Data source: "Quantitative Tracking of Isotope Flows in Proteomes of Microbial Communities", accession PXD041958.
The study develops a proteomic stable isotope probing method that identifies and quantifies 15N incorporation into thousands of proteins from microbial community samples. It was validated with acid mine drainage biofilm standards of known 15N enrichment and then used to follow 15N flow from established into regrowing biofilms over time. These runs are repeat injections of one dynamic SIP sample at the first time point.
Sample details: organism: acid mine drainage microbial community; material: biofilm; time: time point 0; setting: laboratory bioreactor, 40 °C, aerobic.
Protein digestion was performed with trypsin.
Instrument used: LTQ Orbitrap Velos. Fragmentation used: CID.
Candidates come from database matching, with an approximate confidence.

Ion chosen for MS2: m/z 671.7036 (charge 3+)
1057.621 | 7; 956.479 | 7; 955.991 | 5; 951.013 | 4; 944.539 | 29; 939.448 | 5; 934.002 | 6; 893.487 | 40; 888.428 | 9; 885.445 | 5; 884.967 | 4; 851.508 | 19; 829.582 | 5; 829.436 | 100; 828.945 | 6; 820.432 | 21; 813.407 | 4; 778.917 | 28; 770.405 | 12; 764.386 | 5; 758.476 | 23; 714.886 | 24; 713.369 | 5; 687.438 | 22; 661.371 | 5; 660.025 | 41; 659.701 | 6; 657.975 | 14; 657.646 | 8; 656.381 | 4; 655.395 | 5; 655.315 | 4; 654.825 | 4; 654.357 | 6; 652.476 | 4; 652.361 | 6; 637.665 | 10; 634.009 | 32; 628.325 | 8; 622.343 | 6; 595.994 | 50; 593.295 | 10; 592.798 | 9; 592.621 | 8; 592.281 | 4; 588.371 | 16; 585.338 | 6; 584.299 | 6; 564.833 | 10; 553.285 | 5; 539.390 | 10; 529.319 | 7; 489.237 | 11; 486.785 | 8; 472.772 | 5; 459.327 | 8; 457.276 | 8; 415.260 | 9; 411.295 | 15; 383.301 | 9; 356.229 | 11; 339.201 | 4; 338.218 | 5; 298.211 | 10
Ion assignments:
mz,ion
459.33,y4
588.37,y5 +E
687.44,y6 +V
758.48,y7 +A
415.26,y8 2+ +A
944.54,y9 +N(+0.98)
472.77,y9 2+
1057.62,y10 +L
529.32,y10 2+
564.83,y11 2+ +A
622.34,y12 2+ +D
714.89,y14 2+ +AN
778.92,y15 2+ +Q
829.44,y16 2+ +T
893.49,y17 2+ +K
595.99,y17 3+
634.01,y18 3+ +N
356.23,b3 +INK
457.28,b4 +T
585.34,b5 +Q
770.41,b7 +AN
885.45,b8 +D
956.48,b9 +A
592.80,b11 2+ +LN(+0.98)
713.37,b14 2+ +AAV
813.41,b16 2+ +EA
934.00,b18 2+ +IK
820.43,y16-H2O 2+
884.97,y17-NH3 2+
338.22,b3-H2O
339.20,b3-NH3
939.45,b9-NH3
654.83,b13-H2O 2+
655.32,b13-NH3 2+
593.30,b11 2+ 13C
Candidate: INKTQANDALN(+0.98)AAVEAIKK
Certainty: very high
Modified residues: deamidation on N11
Molecular formula: C86H149N25O30
Monoisotopic mass: 2012.0902 Da
Share of listed intensity explained: 68%
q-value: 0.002
Observed mass: 2012.089 Da